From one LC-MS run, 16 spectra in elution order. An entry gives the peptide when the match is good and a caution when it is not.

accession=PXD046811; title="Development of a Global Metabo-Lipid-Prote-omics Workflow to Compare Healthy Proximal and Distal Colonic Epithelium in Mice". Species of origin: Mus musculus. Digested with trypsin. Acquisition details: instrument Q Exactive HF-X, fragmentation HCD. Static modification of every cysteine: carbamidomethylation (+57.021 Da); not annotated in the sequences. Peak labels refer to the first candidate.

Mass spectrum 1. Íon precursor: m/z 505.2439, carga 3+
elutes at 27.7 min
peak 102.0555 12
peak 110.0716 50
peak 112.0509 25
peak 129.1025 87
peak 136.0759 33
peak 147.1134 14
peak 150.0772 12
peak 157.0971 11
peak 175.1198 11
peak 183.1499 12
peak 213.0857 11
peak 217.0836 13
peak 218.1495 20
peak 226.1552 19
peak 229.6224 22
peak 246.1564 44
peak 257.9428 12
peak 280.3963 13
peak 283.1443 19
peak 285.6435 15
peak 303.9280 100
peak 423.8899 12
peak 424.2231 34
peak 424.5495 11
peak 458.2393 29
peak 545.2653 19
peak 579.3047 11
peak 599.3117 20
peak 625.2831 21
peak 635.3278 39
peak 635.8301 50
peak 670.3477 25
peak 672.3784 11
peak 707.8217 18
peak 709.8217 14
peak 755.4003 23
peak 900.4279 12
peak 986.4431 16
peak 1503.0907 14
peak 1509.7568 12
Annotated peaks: y1 +R (175.12) | y6 2+ (285.64) | y9 +WTE (986.44) | y13 2+ (707.82) | b2 +VG (157.10) | a2 (129.10) | E immonium (102.06) | H immonium (110.07)
Peptide call: VGNEKWTEGGGHSR (0.90)
Precursor error: +1.9 ppm
Explained intensity: 23%
Backbone bonds with an ion: 5 of 13
Measured neutral mass: 1512.710 Da
Order not fixed by the main ion series: N3-K5, W6-E8, G9-S13

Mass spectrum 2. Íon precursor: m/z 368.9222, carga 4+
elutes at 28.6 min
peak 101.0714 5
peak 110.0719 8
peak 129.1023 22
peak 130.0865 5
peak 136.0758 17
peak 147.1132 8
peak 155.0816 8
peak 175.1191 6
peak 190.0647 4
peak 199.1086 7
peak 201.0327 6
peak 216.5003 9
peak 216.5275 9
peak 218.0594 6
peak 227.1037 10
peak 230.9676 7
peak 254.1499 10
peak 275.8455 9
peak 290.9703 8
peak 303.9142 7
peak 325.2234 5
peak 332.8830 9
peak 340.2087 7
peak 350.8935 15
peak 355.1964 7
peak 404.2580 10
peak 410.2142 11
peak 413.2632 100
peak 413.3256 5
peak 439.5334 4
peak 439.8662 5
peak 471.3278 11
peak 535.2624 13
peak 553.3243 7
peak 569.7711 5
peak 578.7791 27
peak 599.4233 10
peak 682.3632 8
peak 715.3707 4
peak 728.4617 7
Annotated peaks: y1 +R (175.12) | y4 +HLQ (553.32) | y5 +E (682.36) | y6 2+ +H (410.21) | y8 2+ +SY (535.26) | y9 2+ +S (578.78) | y10 3+ +C (439.53) | y9-H2O 2+ (569.77) | a2 (129.10) | Q immonium (101.07) | H immonium (110.07) | Y immonium (136.08) | y10 3+ isotope (439.87)
Peptide call: VGCSSYHEHLQR (0.99)
Precursor error: -2.0 ppm
Explained intensity: 31%
Backbone bonds with an ion: 7 of 11
Measured neutral mass: 1471.660 Da
Order not fixed by the main ion series: V1-G2, S5-Y6, H9-Q11

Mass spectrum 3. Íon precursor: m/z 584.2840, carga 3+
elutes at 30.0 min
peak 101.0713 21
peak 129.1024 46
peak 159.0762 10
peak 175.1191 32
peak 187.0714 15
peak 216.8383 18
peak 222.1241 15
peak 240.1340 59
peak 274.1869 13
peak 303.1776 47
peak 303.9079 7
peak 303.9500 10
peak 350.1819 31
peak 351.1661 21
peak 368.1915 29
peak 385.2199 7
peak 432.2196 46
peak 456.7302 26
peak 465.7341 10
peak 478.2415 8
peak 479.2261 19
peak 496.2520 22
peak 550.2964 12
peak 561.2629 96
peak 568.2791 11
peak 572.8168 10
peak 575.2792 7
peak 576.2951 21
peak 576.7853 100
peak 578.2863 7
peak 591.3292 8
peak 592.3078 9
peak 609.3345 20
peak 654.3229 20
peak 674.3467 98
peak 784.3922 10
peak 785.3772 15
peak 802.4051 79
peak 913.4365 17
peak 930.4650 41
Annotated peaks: y1 +R (175.12) | y2 +V (274.19) | y4 +FE (550.30) | y11 2+ (654.32) | b2 +GE (187.07) | y3-H2O (385.22) | a2 (159.08) | parent-H2O 3+ (578.29) | Q immonium (101.07)
Peptide call: GEEKGENQNSKFEVR (0.90)
Precursor error: +1.1 ppm
Explained intensity: 13%
Backbone bonds with an ion: 5 of 14
Measured neutral mass: 1749.830 Da
Order not fixed by the main ion series: G1-E2, E3-K4, G5-K11, F12-E13

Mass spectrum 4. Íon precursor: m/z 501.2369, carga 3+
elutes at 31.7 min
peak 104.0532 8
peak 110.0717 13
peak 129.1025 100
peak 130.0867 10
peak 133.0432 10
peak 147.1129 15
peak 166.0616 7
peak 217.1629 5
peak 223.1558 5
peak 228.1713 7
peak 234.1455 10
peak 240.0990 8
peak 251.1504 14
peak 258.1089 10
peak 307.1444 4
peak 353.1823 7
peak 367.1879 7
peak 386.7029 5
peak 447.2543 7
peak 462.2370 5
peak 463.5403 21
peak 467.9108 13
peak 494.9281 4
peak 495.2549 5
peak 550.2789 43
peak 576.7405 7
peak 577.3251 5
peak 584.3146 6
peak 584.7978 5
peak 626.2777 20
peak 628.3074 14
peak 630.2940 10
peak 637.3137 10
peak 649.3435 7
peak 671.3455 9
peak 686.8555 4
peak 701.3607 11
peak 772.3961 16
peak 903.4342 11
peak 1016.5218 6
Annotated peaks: y1 +K (147.11) | y2 +C (307.14) | y9 2+ (576.74) | y10 2+ +V (626.28) | y11 3+ +H (463.54) | b2 +LH (251.15) | y1-H2O (129.10) | y1-NH3 (130.09) | a2 (223.16) | H immonium (110.07) | C(cam) immonium (133.04)
Peptide call: LHVEGERCDVCK (0.90)
Precursor error: +5.0 ppm
Explained intensity: 45%
Backbone bonds with an ion: 5 of 11
Measured neutral mass: 1500.689 Da
Order not fixed by the main ion series: E4-V10

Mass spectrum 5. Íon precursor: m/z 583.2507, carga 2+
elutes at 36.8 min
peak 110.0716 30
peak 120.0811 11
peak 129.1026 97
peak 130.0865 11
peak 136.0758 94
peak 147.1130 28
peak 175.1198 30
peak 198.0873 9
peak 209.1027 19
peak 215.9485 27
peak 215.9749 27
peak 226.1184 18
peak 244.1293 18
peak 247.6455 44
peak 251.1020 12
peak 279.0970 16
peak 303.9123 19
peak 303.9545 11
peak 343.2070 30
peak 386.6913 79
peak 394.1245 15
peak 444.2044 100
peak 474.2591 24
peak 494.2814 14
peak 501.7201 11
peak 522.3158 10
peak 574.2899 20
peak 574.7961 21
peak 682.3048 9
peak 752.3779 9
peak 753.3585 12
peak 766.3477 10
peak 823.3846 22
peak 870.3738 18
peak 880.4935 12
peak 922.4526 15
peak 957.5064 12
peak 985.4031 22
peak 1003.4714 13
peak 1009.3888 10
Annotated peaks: y1 +R (175.12) | y3 +RY (494.28) | y5 2+ +YD (386.69) | y6 2+ +D (444.20) | y7 2+ +D (501.72) | b2 +YD (279.10) | b3 +D (394.12) | y6-NH3 (870.37) | y7-NH3 (985.40) | a2 (251.10) | Y immonium (136.08)
Peptide call: YDDYDRYR (0.98)
Precursor error: +2.8 ppm
Explained intensity: 41%
Backbone bonds with an ion: 5 of 7
Measured neutral mass: 1164.487 Da
Order not fixed by the main ion series: Y4-D5, R6-Y7

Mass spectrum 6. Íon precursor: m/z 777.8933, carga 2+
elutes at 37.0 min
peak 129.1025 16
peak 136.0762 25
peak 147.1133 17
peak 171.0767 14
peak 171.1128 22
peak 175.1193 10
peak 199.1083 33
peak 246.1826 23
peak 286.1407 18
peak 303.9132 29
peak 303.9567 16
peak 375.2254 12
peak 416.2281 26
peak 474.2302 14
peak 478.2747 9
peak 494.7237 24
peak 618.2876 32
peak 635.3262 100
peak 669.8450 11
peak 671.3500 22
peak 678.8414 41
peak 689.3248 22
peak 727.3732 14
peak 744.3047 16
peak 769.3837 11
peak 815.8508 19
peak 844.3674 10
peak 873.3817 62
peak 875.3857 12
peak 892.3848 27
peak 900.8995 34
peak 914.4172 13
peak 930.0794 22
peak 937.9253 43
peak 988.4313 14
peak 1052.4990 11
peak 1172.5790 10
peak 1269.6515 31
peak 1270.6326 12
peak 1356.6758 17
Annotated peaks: y1 +K (147.11) | y2 +V (246.18) | y3 +E (375.23) | y10 (1172.58) | y11 +P (1269.65) | y11 2+ (635.33) | y12 +S (1356.68) | y12 2+ (678.84) | y13 2+ +P (727.37) | b2 +TP (199.11) | b3 +S (286.14) | b10 (1052.50) | y1-H2O (129.10) | y12-H2O 2+ (669.85) | a2 (171.11) | parent-NH3 2+ (769.38)
Peptide call: TPSPGEQQQVQEVK (0.99)
Precursor error: +2.2 ppm
Explained intensity: 42%
Backbone bonds with an ion: 8 of 13
Measured neutral mass: 1553.772 Da
Order not fixed by the main ion series: G5-V10

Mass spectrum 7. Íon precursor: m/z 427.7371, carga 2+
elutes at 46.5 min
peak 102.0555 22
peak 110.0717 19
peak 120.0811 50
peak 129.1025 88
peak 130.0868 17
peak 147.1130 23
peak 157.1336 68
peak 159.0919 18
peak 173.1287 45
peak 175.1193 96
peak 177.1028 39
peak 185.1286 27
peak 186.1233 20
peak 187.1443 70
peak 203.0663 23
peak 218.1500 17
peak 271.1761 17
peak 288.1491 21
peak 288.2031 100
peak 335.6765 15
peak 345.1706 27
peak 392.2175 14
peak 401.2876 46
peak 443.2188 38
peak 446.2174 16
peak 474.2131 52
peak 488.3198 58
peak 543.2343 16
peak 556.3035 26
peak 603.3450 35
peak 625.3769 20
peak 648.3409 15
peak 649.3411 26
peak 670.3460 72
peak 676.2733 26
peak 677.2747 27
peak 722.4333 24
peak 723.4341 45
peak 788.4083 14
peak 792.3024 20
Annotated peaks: y1 +R (175.12) | y3 +HM (443.22) | y4 +L (556.30) | y5 +N (670.35) | y5 2+ (335.68) | y6 2+ +L (392.22) | b2 +AL (185.13) | a2 (157.13) | a3 (271.18) | H immonium (110.07)
Peptide call: ALNLHMR (0.99)
Precursor error: +0.5 ppm
Explained intensity: 28%
Backbone bonds with an ion: 5 of 6
Measured neutral mass: 853.460 Da
Order not fixed by the main ion series: H5-M6
Another precursor seems to contribute: RMGESDDSILR, charge 3, m/z 426.88; its peaks: b2 (288.15) | y2 (288.20) | b3 (345.17) | y3 (401.29) | b4 (474.21) | y4 (488.32) | y5 (603.35) | b6 (676.27)

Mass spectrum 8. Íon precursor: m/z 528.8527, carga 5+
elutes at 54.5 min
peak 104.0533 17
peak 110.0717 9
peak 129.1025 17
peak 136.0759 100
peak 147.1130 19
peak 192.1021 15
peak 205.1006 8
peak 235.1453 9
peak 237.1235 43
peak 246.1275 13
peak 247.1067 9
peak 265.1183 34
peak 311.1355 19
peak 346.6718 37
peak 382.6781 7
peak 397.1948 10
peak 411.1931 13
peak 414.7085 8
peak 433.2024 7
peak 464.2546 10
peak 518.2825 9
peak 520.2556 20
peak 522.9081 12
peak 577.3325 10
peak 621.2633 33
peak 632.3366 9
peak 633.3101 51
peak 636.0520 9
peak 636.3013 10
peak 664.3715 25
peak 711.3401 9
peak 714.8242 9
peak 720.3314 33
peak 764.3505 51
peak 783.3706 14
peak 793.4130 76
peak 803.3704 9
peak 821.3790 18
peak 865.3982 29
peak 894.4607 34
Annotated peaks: y7 2+ (414.71) | y12 2+ (714.82) | y13 2+ +V (764.35) | a2 (235.15) | M immonium (104.05) | H immonium (110.07) | Y immonium (136.08)
Peptide call: VYMGHGGKPWVSDFNHPHYQAGR (0.60)
Measured neutral mass: 2639.227 Da
Another precursor seems to contribute: YGREDVTMDEIEK, charge 3, m/z 528.91; its peaks: y1 (147.11) | y4 (518.28) | b5 (621.26) | y5 (633.31) | b6 (720.33) | b7 (821.38) | y7 (865.40)

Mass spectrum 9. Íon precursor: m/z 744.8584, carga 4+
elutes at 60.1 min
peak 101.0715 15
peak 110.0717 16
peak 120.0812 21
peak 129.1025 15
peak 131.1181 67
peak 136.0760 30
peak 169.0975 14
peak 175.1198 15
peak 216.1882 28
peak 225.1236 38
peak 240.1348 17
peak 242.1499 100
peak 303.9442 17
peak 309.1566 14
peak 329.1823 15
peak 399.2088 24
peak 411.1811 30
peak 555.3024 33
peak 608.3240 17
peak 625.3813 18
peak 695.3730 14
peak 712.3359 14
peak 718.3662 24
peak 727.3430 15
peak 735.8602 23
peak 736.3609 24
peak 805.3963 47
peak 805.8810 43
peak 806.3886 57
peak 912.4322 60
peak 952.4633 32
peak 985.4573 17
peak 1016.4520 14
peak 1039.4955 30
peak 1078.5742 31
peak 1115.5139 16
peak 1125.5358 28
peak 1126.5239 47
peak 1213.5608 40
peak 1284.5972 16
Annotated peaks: y1 +R (175.12) | y3 +SH (399.21) | y5 +GV (555.30) | y6 +Y (718.37) | y7 +S (805.40) | y8 +F (952.46) | y9 +S (1039.50) | y10 +S (1126.52) | y11 +S (1213.56) | y12 +A (1284.60) | y16 2+ (805.88) | y21 2+ (985.46) | y29 3+ (912.43) | b2 +LQ (242.15) | b3 +S (329.18) | b2-NH3 (225.12) | internal-AP (169.10) | internal-APA (240.13) | Q immonium (101.07) | H immonium (110.07) | F immonium (120.08) | Y immonium (136.08) | y16 2+ isotope (806.39)
Peptide call: LQSAAQSAHLGSGSAPAASASSSFSYGVSHR (0.90)
Precursor error: -2.6 ppm
Explained intensity: 66%
Backbone bonds with an ion: 14 of 30
Measured neutral mass: 2975.404 Da
Order not fixed by the main ion series: L1-Q2, A4-L10, G11-A15, P16-S19, G27-V28, S29-H30

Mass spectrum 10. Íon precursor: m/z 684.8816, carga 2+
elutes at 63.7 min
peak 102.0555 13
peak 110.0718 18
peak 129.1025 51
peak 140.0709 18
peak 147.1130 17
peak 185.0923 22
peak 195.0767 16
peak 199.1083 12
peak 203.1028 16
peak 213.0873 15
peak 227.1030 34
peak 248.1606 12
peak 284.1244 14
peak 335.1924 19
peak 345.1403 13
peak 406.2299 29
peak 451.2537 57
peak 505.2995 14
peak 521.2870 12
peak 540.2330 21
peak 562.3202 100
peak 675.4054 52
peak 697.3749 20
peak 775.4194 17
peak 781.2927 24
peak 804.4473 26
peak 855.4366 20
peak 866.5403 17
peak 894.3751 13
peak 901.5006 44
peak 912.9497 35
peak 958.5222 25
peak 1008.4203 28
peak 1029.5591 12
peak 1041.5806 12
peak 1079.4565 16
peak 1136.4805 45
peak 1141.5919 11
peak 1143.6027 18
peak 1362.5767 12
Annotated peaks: y1 +K (147.11) | y8 (866.54) | y10 +DC (1141.59) | y1-H2O (129.10)
Peptide call: VKDCPPADLIIK (0.90)
Precursor error: +0.3 ppm
Explained intensity: 10%
Backbone bonds with an ion: 3 of 11
Measured neutral mass: 1367.749 Da
Order not fixed by the main ion series: V1-K2, D3-C4, P5-I11

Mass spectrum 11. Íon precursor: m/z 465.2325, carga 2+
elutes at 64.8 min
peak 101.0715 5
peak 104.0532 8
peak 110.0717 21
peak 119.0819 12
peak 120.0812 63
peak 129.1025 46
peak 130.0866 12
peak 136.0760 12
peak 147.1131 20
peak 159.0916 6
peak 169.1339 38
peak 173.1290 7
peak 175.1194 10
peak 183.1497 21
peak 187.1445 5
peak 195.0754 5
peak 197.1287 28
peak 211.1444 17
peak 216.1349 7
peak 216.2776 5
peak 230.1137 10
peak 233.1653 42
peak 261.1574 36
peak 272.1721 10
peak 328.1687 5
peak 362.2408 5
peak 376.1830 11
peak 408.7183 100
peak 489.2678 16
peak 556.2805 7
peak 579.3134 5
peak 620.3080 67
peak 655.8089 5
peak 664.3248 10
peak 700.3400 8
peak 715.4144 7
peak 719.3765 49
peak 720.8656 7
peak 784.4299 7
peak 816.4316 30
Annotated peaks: y1 +K (147.11) | y5 (700.34) | b2 +TQ (230.11) | y1-H2O (129.10) | y1-NH3 (130.09) | Q immonium (101.07) | M immonium (104.05) | F immonium (120.08)
Peptide call: TQFFQMK (0.80)
Measured neutral mass: 928.450 Da
Another precursor seems to contribute: LPVMLDGGK, charge 2, m/z 465.26; its peaks: b2 (211.14) | y3 (261.16) | y4 (376.18) | y5 (489.27) | y6 (620.31) | y7 (719.38) | y8 (816.43)

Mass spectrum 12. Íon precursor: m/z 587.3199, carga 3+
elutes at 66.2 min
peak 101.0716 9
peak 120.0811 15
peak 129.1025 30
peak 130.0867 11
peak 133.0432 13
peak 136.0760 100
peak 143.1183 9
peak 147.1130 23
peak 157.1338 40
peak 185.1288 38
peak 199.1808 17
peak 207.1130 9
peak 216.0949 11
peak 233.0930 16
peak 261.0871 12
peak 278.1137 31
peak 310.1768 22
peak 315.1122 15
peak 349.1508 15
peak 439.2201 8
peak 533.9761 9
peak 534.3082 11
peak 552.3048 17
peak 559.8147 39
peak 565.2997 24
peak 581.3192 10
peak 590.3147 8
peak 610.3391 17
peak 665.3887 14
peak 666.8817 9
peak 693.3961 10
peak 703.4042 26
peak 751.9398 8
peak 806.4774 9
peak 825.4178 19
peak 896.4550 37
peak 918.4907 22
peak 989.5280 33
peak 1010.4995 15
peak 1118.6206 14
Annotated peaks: y1 +K (147.11) | y2 +Y (310.18) | y5 +PGT (565.30) | y6 +K (693.40) | y7 +I (806.48) | y10 +PSQ (1118.62) | y10 2+ (559.81) | y11 2+ +T (610.34) | y12 2+ +L (666.88) | y14 2+ +GL (751.94) | y15 3+ +P (533.98) | b3 +CPG (315.11) | y1-H2O (129.10) | y1-NH3 (130.09) | a1 (133.04) | parent-H2O 3+ (581.32) | Q immonium (101.07) | Y immonium (136.08) | y15 3+ isotope (534.31)
Peptide call: CPGLLTPSQIKPGTYK (0.99)
Precursor error: +2.3 ppm
Explained intensity: 48%
Backbone bonds with an ion: 11 of 15
Measured neutral mass: 1758.938 Da
Order not fixed by the main ion series: P7-Q9, P12-T14
Another precursor seems to contribute: YNACILEYK, charge 2, m/z 587.28; its peaks: b2 (278.11) | b3 (349.15) | y3 (439.22) | y4 (552.30) | y5 (665.39) | y6 (825.42) | y7 (896.46) | y8 (1010.50)

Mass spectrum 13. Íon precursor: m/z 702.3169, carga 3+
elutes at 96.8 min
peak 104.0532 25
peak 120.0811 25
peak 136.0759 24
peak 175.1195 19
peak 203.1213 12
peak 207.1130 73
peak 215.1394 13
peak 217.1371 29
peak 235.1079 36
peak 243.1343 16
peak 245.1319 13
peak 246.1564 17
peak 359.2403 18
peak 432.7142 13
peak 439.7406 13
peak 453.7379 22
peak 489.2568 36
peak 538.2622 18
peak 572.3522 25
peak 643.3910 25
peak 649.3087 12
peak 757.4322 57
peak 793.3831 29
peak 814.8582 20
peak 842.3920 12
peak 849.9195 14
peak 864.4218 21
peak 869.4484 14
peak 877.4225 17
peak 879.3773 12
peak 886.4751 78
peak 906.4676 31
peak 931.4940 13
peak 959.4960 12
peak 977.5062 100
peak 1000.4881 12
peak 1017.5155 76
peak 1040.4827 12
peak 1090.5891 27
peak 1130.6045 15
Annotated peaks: y1 +R (175.12) | y5 (649.31) | y7 +EV (877.42) | y8 +Y (1040.48) | y12 2+ (814.86) | y13 2+ +E (879.38) | b2 +SF (235.11) | a2 (207.11) | F immonium (120.08) | Y immonium (136.08)
Peptide call: SFLEYYDFYEVACKDR (0.90)
Precursor error: +1.9 ppm
Explained intensity: 24%
Backbone bonds with an ion: 7 of 15
Measured neutral mass: 2103.929 Da
Order not fixed by the main ion series: S1-F2, Y5-F8, E10-V11, A12-D15

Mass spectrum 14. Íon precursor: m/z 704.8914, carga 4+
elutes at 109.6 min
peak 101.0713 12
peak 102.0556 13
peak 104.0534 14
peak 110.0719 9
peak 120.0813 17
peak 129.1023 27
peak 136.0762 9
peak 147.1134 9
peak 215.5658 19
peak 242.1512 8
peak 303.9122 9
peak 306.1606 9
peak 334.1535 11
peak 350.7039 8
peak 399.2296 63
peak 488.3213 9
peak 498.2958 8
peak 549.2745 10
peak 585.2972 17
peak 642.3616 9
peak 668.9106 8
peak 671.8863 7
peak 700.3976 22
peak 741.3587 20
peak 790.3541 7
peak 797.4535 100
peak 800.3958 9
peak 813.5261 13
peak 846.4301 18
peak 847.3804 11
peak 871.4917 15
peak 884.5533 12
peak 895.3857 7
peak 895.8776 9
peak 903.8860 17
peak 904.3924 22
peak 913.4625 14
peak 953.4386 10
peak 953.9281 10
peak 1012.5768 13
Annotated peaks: y1 +K (147.11) | y7 (813.53) | y8 +A (884.55) | b14 2+ (741.36) | b16 2+ +PL (846.43) | y1-H2O (129.10) | y9-NH3 2+ (498.30) | parent-H2O 4+ (700.40) | Q immonium (101.07) | E immonium (102.06) | M immonium (104.05) | H immonium (110.07)
Peptide call: GKNLHQSGAVQTMEPLIQAAQLLQLK (0.60)
Measured neutral mass: 2815.536 Da

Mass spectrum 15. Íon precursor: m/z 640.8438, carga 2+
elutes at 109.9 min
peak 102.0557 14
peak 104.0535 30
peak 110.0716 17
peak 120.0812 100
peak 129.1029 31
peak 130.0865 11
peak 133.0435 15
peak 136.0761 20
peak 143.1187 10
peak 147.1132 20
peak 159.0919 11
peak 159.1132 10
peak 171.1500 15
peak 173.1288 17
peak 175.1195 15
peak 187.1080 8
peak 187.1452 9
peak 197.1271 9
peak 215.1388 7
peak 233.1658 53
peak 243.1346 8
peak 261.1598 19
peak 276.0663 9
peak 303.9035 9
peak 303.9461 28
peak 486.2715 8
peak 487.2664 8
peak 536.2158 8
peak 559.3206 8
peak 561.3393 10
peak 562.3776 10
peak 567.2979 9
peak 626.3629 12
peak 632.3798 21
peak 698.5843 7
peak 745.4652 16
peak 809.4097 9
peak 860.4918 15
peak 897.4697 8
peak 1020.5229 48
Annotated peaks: y1 +K (147.11) | y5 (561.34) | y6 +A (632.38) | y7 +I (745.47) | y8 +D (860.49) | y9 +C (1020.52) | b2 +LF (261.16) | b4 +CD (536.22) | y1-H2O (129.10) | y1-NH3 (130.09) | a2 (233.17) | internal-CD (276.07) | M immonium (104.05) | F immonium (120.08) | C(cam) immonium (133.04)
Peptide call: LFCDIAGMLLK (0.99)
Precursor error: +4.8 ppm
Explained intensity: 59%
Backbone bonds with an ion: 6 of 10
Measured neutral mass: 1279.673 Da
Order not fixed by the main ion series: L1-F2, G7-L10

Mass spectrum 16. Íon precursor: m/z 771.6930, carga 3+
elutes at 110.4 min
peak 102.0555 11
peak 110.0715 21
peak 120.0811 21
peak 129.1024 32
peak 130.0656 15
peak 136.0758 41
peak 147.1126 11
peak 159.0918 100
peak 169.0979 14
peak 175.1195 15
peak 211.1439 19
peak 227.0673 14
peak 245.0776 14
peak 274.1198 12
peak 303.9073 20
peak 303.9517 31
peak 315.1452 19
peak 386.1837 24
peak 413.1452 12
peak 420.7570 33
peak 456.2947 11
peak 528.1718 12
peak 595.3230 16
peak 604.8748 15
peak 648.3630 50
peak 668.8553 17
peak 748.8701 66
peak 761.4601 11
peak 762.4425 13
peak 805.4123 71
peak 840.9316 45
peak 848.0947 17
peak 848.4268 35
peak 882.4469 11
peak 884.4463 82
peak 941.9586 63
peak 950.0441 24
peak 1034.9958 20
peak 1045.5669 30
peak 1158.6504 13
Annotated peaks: y1 +R (175.12) | y4 +PLA (456.29) | y7 2+ +VRE (420.76) | y10 2+ +FSD (595.32) | y11 2+ +F (668.86) | y12 2+ +C (748.87) | y13 2+ +L (805.41) | y14 2+ +A (840.93) | y15 2+ +S (884.45) | y16 2+ +D (941.96) | y17 2+ +W (1035.00) | b2 +ED (245.08) | b2-H2O (227.07) | b3-H2O (413.15) | b4-H2O (528.17) | a1 (102.06) | internal-PL (211.14) | F immonium (120.08) | W immonium (159.09)
Peptide call: EDWDSALCFFSDVREPLAR (0.99)
Precursor error: +1.7 ppm
Explained intensity: 58%
Backbone bonds with an ion: 11 of 18
Measured neutral mass: 2312.057 Da
Order not fixed by the main ion series: E1-D2, F10-D12, V13-E15, P16-A18